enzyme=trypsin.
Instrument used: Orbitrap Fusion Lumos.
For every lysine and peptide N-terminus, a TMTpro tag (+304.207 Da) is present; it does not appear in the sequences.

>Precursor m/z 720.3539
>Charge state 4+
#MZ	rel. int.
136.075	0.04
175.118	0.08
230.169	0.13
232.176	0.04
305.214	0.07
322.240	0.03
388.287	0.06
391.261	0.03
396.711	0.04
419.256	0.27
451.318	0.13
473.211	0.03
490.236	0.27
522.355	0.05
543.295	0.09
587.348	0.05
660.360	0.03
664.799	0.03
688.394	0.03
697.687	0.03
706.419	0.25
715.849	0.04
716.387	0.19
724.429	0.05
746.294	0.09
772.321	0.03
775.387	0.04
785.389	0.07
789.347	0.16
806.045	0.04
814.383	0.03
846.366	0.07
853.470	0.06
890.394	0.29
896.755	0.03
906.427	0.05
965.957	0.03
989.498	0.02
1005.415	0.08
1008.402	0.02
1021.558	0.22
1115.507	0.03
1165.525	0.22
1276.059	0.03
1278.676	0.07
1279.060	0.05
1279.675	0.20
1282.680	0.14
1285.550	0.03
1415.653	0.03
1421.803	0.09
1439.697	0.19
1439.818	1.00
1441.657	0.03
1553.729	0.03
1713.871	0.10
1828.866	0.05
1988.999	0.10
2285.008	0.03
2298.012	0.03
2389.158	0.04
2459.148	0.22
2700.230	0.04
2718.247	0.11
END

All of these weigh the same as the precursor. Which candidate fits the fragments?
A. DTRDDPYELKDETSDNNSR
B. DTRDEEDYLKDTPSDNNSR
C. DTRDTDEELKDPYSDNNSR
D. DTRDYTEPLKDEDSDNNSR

B
How many b and y ions does each candidate match? 5 for A, 12 for B, 5 for C and 5 for D.

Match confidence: secure
Matched peaks:
immonium Y 136.075
y1 175.118
intact tag 305.214
b4++ 396.711
y4-NH3 473.211
y4 490.236
b3-NH3 660.360
b8++ 664.799
p-H2O++++ 715.849
y7-NH3 772.321
b4-NH3 775.387
y7 789.347
y8 890.394
y9 1005.415
b7 1165.525
p++ 1439.697
y12 1713.871
b11 1988.999
b15 2389.158
y18 2459.148